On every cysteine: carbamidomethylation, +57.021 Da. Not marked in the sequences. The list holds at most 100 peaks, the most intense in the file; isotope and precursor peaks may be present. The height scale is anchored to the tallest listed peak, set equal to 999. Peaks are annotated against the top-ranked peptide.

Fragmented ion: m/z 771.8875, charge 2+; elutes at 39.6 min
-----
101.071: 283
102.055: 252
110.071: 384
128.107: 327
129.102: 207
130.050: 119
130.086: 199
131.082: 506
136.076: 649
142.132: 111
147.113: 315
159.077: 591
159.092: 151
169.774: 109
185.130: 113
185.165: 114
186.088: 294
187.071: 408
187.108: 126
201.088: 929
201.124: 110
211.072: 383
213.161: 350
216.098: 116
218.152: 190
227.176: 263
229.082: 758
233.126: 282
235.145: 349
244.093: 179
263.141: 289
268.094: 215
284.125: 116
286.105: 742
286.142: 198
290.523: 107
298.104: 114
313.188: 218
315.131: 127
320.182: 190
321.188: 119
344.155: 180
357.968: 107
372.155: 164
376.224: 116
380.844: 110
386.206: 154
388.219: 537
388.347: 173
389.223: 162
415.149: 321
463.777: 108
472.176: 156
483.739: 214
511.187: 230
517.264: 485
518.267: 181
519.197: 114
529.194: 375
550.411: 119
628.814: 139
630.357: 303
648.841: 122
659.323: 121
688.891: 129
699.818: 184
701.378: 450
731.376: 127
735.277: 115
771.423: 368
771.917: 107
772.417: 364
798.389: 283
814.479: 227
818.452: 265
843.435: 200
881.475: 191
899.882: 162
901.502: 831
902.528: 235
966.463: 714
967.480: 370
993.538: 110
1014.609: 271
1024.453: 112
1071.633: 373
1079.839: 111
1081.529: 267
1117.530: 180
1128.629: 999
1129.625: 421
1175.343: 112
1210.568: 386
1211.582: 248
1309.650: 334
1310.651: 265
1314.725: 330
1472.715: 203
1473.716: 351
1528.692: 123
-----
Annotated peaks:
mz,ion
102.055,Imm-E
129.102,y1-H2O
130.050,a1
130.086,y1-NH3
147.113,y1
201.088,a2
211.072,b2-H2O
229.082,b2
244.093,internal GEG
268.094,b3-H2O
284.125,internal EGP
286.105,b3
313.188,y3-H2O
315.131,internal AGEG
388.219,y4
389.223,y4 13C
415.149,b4
472.176,b5
511.187,b6-H2O
517.264,y5
518.267,y5 13C
529.194,b6
630.357,y6
648.841,y14-H2O++
701.378,y7
814.479,y8
901.502,y9
1128.629,y12
1129.625,y12 13C
1309.650,b14
1310.651,b14 13C
Ranked matches:
#1 (ac)-DAGEGGLSLAIEGPSK (confidence 0.99)
Modified residues: acetylation on the N-terminus; Formula: C65H107N17O26; Precursor error: +2.0 ppm; Explained intensity: 42%; Cleavages seen: 13 of 15; From protein: Filamin-A (FLNA, P21333); Location: 1892-1907; Measured neutral mass: 1541.760 Da

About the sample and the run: The sample is from Homo sapiens. Digestion: trypsin. Spectra were acquired by HCD fragmentation.